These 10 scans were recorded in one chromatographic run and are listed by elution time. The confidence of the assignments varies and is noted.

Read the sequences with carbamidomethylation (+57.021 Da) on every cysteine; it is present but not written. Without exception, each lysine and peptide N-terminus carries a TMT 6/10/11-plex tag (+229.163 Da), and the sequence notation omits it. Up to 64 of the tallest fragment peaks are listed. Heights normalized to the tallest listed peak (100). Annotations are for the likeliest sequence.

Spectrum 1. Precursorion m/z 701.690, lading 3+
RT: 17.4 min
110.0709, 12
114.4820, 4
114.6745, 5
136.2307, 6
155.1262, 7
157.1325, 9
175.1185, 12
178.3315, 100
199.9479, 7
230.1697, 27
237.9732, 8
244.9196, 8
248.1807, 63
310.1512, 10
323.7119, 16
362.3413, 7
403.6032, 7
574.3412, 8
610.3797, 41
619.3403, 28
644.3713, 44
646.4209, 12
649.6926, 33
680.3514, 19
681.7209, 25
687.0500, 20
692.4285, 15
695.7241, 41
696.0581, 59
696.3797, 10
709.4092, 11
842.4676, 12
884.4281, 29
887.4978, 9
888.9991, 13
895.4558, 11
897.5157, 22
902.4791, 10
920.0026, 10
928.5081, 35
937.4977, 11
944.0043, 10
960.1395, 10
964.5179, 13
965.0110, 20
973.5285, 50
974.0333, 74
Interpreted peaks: no ion series assigned
Candidate sequences: unassigned

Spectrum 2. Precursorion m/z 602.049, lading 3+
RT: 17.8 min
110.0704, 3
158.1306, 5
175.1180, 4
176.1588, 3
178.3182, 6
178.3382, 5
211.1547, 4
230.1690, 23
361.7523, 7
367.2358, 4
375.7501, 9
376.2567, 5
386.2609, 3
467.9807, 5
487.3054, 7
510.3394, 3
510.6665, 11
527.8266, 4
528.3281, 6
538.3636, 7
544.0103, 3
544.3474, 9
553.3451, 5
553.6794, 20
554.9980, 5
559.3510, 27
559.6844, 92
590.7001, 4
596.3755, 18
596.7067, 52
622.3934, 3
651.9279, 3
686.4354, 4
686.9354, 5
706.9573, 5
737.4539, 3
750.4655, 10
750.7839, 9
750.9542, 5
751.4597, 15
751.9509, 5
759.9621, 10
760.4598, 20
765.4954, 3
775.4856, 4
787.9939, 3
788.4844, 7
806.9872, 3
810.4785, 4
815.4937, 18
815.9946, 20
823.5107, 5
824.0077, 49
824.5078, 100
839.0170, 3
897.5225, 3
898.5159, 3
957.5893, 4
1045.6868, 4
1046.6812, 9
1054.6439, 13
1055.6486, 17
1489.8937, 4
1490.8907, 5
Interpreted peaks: no ion series assigned
Candidate sequences: not identified

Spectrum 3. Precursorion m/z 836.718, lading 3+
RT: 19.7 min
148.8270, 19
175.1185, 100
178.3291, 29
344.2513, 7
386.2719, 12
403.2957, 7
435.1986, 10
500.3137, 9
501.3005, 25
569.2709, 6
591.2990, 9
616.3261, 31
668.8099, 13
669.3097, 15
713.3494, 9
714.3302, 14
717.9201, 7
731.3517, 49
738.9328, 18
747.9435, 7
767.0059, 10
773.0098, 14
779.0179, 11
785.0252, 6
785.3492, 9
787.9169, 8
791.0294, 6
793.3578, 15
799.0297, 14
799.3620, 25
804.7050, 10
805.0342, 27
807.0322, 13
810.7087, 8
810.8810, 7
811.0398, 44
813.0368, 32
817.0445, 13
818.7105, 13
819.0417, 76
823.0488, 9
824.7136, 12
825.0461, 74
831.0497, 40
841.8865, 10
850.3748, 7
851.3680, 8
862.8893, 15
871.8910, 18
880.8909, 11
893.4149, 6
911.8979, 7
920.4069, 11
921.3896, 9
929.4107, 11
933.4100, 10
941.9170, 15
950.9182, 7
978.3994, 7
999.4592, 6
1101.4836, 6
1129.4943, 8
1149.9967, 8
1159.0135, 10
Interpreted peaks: no ion series assigned
Candidate sequences: unknown

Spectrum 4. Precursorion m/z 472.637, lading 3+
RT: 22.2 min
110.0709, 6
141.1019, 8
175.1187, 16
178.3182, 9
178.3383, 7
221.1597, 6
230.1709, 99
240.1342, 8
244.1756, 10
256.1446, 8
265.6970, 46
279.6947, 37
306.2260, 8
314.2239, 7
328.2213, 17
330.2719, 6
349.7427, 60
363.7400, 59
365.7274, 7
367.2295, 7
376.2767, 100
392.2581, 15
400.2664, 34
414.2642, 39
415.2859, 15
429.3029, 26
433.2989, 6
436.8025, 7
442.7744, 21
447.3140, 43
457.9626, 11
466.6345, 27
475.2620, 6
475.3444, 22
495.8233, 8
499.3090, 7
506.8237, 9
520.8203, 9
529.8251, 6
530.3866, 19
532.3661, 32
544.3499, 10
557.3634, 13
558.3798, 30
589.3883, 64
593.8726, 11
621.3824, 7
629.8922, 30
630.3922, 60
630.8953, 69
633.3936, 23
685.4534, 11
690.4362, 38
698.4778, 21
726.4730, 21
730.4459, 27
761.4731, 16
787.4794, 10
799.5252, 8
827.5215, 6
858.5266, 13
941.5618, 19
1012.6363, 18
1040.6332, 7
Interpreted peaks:
376.28  y1
433.30  y2
532.37  y3
589.39  y4
827.52  b7
1040.63  b10
415.29  y2-H2O
799.53  a7
1012.64  a10
466.63  parent-H2O^3+
230.17  tag ion
Candidate sequences:
1. IAVVGASGVGK | about even, 50%
2. something unlisted | about even, 50%

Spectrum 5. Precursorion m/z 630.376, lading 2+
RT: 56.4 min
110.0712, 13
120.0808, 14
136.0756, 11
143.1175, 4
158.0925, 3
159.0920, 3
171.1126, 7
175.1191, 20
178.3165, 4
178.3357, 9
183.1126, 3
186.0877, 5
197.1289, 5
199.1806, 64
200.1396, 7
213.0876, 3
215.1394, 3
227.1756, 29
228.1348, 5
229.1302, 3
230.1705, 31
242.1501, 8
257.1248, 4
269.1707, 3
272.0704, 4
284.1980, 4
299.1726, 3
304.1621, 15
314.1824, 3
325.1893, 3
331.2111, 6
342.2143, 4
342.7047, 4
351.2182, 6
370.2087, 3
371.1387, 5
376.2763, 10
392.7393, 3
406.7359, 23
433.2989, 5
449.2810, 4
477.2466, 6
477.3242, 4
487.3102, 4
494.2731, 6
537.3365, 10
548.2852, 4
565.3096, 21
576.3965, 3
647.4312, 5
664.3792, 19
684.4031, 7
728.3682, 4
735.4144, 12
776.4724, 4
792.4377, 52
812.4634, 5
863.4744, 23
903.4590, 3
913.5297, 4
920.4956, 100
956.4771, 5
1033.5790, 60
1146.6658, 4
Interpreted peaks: no ion series assigned
Candidate sequences: no reliable match

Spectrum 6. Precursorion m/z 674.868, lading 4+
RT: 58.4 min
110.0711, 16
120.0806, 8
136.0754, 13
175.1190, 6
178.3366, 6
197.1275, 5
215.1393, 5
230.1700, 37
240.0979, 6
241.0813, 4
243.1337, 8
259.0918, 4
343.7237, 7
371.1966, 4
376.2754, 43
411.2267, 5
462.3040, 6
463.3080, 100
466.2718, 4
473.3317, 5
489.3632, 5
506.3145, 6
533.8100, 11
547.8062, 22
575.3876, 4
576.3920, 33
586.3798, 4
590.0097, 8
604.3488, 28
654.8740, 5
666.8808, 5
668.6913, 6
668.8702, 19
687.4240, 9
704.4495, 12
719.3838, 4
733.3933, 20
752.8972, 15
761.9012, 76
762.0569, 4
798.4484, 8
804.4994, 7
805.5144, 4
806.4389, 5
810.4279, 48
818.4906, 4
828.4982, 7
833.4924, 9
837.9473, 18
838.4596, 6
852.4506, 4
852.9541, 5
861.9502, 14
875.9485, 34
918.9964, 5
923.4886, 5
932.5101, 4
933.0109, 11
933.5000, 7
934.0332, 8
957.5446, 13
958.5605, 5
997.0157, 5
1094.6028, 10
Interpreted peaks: no ion series assigned
Candidate sequences: no confident match

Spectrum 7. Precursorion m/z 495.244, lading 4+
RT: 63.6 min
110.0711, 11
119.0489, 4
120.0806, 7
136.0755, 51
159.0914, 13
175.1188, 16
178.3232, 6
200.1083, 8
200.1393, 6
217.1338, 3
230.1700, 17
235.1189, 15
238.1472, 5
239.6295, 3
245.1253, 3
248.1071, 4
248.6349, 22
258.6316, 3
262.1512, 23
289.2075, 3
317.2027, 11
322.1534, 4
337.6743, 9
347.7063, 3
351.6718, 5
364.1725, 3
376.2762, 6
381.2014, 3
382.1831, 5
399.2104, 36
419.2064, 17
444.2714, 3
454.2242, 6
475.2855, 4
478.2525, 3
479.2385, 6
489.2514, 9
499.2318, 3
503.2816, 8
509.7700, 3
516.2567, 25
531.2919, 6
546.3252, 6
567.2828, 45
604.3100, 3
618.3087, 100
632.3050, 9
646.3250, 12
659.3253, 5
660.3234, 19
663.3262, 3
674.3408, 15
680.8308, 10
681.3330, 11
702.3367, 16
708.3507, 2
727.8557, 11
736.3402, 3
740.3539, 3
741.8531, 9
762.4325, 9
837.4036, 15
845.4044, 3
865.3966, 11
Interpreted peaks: no ion series assigned
Candidate sequences: no reliable match

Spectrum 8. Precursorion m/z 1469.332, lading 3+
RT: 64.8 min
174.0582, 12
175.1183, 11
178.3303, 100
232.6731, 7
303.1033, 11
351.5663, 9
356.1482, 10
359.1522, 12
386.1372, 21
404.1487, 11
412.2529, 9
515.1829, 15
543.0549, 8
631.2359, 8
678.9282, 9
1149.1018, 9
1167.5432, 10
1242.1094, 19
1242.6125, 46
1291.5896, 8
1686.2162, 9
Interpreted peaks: no ion series assigned
Candidate sequences: unassigned

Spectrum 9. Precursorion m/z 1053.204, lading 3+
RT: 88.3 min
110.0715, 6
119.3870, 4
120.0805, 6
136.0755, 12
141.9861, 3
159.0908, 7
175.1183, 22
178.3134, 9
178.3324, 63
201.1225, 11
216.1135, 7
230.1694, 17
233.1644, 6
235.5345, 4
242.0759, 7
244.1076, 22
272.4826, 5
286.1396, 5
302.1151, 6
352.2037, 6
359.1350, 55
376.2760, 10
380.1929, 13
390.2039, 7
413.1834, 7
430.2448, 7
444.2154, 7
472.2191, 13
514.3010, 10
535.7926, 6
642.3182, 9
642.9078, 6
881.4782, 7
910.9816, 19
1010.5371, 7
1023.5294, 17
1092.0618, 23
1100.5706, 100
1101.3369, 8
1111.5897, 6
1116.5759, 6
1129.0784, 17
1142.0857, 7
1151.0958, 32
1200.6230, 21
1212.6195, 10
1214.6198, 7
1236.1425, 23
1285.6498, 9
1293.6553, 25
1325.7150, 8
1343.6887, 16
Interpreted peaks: no ion series assigned
Candidate sequences: no confident match

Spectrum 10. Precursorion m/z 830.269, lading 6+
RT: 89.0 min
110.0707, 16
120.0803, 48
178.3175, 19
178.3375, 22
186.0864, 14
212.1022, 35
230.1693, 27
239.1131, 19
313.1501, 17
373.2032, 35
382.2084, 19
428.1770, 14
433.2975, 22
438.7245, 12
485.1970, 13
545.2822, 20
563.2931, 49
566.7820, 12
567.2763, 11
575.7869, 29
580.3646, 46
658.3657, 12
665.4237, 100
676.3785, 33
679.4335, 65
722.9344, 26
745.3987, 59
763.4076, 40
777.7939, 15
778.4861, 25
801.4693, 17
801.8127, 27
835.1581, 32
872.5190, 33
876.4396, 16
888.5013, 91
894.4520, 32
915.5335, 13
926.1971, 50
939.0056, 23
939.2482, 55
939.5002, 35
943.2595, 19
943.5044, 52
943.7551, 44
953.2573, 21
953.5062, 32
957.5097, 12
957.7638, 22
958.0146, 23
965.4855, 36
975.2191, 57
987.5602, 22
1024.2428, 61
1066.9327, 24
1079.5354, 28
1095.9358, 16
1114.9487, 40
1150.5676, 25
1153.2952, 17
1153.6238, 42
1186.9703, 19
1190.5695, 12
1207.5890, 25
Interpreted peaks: no ion series assigned
Candidate sequences: no reliable match

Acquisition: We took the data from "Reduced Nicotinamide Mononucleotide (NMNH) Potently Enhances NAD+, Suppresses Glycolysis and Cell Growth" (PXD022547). organism=Homo sapiens. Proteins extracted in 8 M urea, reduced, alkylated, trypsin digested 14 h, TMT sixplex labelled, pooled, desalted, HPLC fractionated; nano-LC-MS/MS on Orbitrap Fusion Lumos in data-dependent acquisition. Peptides were generated by digestion with trypsin. MS2 spectra: HCD, acquired on Orbitrap Fusion Lumos.